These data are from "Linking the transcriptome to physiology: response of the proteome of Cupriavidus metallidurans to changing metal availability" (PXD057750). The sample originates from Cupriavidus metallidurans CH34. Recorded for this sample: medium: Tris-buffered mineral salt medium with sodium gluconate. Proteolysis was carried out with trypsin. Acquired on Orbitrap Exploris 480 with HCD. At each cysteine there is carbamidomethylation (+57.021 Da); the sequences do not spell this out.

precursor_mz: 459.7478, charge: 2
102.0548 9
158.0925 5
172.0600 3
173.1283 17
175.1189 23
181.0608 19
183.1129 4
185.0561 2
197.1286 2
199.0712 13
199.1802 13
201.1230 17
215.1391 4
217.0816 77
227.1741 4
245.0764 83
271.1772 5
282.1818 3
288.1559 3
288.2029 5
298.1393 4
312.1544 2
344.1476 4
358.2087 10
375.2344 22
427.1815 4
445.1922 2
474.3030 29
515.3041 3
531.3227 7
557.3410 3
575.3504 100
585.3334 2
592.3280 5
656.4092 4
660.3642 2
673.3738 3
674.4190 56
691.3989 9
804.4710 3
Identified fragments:
* 175.1189 = y1 +R
* 288.2029 = y2 +L
* 375.2344 = y3 +S
* 474.3030 = y4 +V
* 575.3504 = y5 +T
* 674.4190 = y6 +V
* 245.0764 = b2 +DE
* 344.1476 = b3 +V
* 445.1922 = b4 +T
* 158.0925 = y1-NH3
* 271.1772 = y2-NH3
* 358.2087 = y3-NH3
* 557.3410 = y5-H2O
* 656.4092 = y6-H2O
* 427.1815 = b4-H2O
* 217.0816 = a2
* 173.1283 = int VT-CO
* 183.1129 = int VT-H2O
* 201.1230 = int VT
* 288.1559 = int TVS
* 102.0548 = immonium E
Sequence: DEVTVSLR - 99%
PTMs: none | Formula: C38H67N11O15 | Error: -0.8 ppm | Intensity explained: 82% | Organism: Cupriavidus metallidurans | Measured neutral mass: 917.481 Da